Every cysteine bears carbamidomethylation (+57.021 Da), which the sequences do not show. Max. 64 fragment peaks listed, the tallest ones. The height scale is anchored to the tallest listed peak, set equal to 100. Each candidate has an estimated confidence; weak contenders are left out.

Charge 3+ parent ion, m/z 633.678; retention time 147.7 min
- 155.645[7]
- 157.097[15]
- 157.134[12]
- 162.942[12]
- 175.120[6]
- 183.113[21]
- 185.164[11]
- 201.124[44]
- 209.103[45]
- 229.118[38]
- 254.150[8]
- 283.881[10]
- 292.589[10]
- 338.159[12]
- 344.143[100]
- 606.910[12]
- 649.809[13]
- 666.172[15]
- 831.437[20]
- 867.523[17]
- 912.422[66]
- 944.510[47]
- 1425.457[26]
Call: IDDLVGALSALSELHAFK, probability 0.90
Monoisotopic mass: 1898.0149 Da; Explained intensity: 58%; Neutral mass: 1898.012 Da; Order taken from the database: I1-D2, L4-A10, S12-H15, A16-K18
Peak annotations:
| m/z | ion |
|---|---|
| 157.097 | int VG |
| 183.113 | y3++ |
| 201.124 | a2+ |
| 209.103 | int HA |
| 229.118 | b2+ |
| 344.143 | b3+ |
| 831.437 | y7+ |
| 944.510 | y8+ |

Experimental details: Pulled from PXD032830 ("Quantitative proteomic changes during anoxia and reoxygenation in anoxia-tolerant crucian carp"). Tissue lysis, acetone precipitation, reduction and alkylation, trypsin digestion, ZipTip C18 cleanup; nano-LC on a 50 cm PepMap C18 column with a Q Exactive, data-dependent top-10 HCD, label-free quantification. The sample: organism: Carassius carassius. Proteins were digested with trypsin. Run on Q Exactive.